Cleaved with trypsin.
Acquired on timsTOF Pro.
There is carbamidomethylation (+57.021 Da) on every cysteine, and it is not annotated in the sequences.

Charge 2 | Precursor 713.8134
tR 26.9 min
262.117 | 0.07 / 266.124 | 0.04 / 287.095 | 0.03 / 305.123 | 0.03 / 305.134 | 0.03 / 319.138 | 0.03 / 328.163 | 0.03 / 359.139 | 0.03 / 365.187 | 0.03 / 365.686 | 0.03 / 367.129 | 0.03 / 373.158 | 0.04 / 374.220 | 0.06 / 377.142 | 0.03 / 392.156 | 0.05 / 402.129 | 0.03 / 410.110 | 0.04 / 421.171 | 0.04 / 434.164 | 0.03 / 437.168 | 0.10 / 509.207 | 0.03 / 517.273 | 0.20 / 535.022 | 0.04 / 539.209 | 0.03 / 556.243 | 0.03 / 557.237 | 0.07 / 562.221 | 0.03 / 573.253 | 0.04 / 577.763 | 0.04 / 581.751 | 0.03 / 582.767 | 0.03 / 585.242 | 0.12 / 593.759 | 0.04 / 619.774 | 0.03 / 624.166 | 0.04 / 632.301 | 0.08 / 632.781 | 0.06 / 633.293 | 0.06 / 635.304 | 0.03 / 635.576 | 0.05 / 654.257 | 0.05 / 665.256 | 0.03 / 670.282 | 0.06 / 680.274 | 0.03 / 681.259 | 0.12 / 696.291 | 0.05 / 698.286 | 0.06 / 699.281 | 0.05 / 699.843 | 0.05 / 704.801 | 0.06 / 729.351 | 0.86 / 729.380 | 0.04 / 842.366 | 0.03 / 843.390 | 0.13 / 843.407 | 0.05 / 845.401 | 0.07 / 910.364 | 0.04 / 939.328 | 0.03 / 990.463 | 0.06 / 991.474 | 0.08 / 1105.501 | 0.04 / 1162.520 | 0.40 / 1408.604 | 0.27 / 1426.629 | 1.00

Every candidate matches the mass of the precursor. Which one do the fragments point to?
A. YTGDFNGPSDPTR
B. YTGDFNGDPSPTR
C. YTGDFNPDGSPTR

Select C (YTGDFNPDGSPTR). b and y ions matched: 9 for A, 9 for B and 12 for C.

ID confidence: 0.99
What each peak is:
262.117	internal-FN
365.187	y7²⁺
421.171	internal-TGDF
437.168	b4
517.273	y5
573.253	y11-NH3²⁺
581.751	y11²⁺
632.301	y6
670.282	a6
680.274	b6-H2O
681.259	b6-NH3
698.286	b6
704.801	precursor-H2O²⁺
729.351	y7
843.390	y8
910.364	b8
990.463	y9
1105.501	y10
1162.520	y11
1426.629	precursor